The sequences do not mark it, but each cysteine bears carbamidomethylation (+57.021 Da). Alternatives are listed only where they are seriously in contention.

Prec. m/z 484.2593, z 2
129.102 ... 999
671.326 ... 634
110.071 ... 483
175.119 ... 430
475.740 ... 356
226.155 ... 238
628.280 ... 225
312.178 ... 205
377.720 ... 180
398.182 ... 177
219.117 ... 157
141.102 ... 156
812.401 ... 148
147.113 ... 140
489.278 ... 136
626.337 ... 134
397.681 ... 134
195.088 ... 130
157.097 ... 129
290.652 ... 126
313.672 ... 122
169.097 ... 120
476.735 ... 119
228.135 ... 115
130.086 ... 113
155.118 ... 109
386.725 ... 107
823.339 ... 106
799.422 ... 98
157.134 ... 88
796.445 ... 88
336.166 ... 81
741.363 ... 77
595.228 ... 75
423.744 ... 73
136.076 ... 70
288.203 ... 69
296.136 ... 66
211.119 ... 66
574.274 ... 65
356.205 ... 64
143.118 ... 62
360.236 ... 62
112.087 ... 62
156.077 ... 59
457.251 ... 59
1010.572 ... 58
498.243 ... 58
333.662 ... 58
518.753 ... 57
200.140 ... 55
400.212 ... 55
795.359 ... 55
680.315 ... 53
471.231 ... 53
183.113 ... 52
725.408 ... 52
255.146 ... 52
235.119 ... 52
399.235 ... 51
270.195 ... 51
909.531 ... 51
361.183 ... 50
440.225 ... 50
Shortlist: {"APKPHFDR": "fairly confident, 90%"}
Modified residues: none
Elemental formula: C44H66N14O11
Monoisotopic mass: 966.5035 Da
Precursor error: +0.5 ppm
Matched intensity: 26%
Bond coverage: 4 of 7
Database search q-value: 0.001
Residues the ladder does not order: A1-P2, H5-D7
Peak annotations: 110.071 -> imm. H; 112.087 -> imm. R-NH3; 141.102 -> a2+; 169.097 -> b2+; 175.119 -> y1+; 336.166 -> y5++; 400.212 -> y6++; 440.225 -> y7-NH3++; 574.274 -> y4+; 671.326 -> y5+; 799.422 -> y6+

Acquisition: The proteins had been digested by trypsin. The spectra come from Orbitrap Exploris 480, and fragmentation was by HCD.